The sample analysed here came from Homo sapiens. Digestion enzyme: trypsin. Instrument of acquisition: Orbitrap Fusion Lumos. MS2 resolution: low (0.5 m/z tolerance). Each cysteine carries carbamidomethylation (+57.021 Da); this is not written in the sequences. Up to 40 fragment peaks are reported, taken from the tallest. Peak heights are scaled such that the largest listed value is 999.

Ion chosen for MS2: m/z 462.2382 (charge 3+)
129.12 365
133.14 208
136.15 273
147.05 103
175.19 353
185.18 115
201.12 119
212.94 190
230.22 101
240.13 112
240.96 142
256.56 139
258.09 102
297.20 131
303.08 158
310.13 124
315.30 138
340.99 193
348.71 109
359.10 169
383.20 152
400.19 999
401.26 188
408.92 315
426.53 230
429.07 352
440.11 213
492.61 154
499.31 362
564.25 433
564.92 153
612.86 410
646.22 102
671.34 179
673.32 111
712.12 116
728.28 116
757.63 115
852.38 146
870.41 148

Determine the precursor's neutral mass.
Neutral mass = 3 × (m/z − 1.00728) = 1383.693 Da.

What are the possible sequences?
CPGSVNEKLPQR
Confidence: high, 99%
Also possible: none in contention

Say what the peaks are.
  400.19 y3
  564.25 y10++
  612.86 y11++
  175.19 y1
  408.92 y11+++
  133.14 a1
  401.26 y3 isotope
  303.08 y2
  492.61 y8++
  383.20 y3-NH3
  240.13 b2-H2O
  258.09 b2

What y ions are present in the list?
y1, y2, y3, y8, y10 and y11.

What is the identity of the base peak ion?
That peak, m/z 400.19, is y3: the last 3 residues (PQR), charge 1+.